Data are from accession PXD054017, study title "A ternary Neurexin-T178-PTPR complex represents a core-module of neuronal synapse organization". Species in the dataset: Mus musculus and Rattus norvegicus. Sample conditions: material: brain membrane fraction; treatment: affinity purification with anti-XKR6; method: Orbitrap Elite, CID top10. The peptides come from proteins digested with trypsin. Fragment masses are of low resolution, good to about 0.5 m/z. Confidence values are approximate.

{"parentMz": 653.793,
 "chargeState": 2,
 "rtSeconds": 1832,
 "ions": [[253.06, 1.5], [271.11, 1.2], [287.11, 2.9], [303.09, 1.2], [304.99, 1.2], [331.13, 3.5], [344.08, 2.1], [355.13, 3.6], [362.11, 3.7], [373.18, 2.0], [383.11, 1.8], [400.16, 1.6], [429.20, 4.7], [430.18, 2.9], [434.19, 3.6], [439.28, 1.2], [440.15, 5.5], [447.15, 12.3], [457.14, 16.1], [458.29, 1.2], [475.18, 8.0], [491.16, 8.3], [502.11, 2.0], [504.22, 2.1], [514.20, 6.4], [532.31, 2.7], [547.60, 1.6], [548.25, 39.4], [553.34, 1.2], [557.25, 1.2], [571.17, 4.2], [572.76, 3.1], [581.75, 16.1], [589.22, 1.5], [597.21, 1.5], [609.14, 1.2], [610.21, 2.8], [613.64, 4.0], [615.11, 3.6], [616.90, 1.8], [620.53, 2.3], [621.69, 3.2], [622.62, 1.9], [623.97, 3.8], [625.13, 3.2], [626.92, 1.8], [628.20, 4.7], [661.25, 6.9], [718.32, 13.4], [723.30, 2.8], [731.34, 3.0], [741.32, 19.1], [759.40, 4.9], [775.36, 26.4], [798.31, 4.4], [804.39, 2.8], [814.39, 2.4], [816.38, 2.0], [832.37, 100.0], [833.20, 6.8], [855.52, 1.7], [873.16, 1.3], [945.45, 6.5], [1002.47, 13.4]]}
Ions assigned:
y4: 434.19
y5: 491.16
y6: 548.25
y7: 661.25
y7^2: 331.13
y8: 718.32
y9: 775.36
y10: 832.37
y11: 945.45
y12: 1002.47
y13^2: 581.75
b4: 362.11
b5: 475.18
b6: 532.31
b7: 589.22
b9: 759.40
b10: 816.38
y10-H2O: 814.39
b3-H2O: 287.11
b4-H2O: 344.08
b5-H2O: 457.14
b6-H2O: 514.20
b7-H2O: 571.17
b8-H2O: 628.20
b9-H2O: 741.32
b10-H2O: 798.31
a5: 447.15
a6: 504.22
a9: 731.34
b5-H2O isotope: 458.29
y10 isotope: 833.20
Sequence: GSC(cam)GIGGGIGGGSS(fo)R (0.45); or GSC(cam)GIGGGIGGGS(fo)SR (0.45)
The site of the modification is ambiguous.
Precursor neutral mass: 1305.571 Da